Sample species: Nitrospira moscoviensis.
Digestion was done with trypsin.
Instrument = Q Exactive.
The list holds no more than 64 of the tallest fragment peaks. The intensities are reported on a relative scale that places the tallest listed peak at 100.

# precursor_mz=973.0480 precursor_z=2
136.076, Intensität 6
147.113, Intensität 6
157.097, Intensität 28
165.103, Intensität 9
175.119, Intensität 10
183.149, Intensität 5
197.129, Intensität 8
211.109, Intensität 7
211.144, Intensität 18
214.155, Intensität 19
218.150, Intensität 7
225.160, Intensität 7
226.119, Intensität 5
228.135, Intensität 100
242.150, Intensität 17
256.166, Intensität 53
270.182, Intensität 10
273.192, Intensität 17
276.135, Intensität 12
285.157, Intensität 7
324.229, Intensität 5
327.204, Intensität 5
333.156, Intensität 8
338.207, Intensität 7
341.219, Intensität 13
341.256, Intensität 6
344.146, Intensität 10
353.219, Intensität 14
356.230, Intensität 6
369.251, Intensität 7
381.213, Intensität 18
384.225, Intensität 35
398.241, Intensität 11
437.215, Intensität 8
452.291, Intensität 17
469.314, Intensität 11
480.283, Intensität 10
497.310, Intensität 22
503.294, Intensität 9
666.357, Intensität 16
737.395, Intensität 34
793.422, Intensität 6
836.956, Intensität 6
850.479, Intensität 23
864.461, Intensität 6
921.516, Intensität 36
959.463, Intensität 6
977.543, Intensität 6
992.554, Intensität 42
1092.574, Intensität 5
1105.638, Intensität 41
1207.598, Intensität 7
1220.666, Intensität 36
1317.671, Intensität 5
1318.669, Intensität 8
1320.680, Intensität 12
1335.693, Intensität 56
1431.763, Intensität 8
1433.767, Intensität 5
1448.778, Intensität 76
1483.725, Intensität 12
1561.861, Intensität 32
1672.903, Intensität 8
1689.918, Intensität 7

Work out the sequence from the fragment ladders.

Precursor m/z 973.0480, charge 2+, neutral mass 1944.081 Da.

For the y series, read from the C-terminus and start from water plus a proton (19.018):
y1 147.113: +128.095 = K
y2 218.150: +71.037 = A
y4 503.294: +285.144 = a gap consistent with E + R, or V + W
y5 666.357: +163.063 = Y
y6 737.395: +71.038 = A
y7 850.479: +113.084 = L/I
y8 921.516: +71.037 = A
y9 992.554: +71.038 = A
y10 1105.638: +113.084 = L/I
y11 1220.666: +115.028 = D
y12 1335.693: +115.027 = D
y13 1448.778: +113.085 = L/I
y14 1561.861: +113.083 = L/I
y15 1689.918: +128.057 = Q
From: last y ion; to: whole peptide (MH+); difference: 255.17 = a gap consistent with R + V

For the b series, read from the N-terminus and start from a proton (1.007):
b? 157.097: +156.090 = a gap consistent with R, or G + V
b? 256.166: +99.069 = V
b? 384.225: +128.059 = Q
b? 497.310: +113.085 = L/I

Result: <156.090>VQLLDDLAALAY<285.144>AK, incomplete where a mass is shown. Mass does not tell L from I, so L stands for either.

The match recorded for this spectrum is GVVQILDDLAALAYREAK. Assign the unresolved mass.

- GV: calculated 156.090, observed 156.090
- RE: calculated 285.144, observed 285.144
The whole peptide comes to 1944.068 Da, against 1944.081 measured.

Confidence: almost certain, 99%
Ions assigned: 136.076 is Y immonium, 147.113 is y1, 157.097 is b2, 214.155 is int. QI-CO, 218.150 is y2, 228.135 is int. VQ, 242.150 is int. QI, 256.166 is b3, 327.204 is int. VVQ, 341.219 is int. VQI, 344.146 is int. LDD, 356.230 is a4, 369.251 is int. LAAL, 384.225 is b4, 469.314 is a5, 480.283 is b5-NH3, 497.310 is b5, 503.294 is y4, 666.357 is y5, 737.395 is y6, 836.956 is y15-NH3++, 850.479 is y7, 921.516 is y8, 992.554 is y9, 1105.638 is y10, 1220.666 is y11, 1317.671 is y12-H2O, 1318.669 is y12-NH3, 1335.693 is y12, 1448.778 is y13, 1561.861 is y14, 1672.903 is y15-NH3, 1689.918 is y15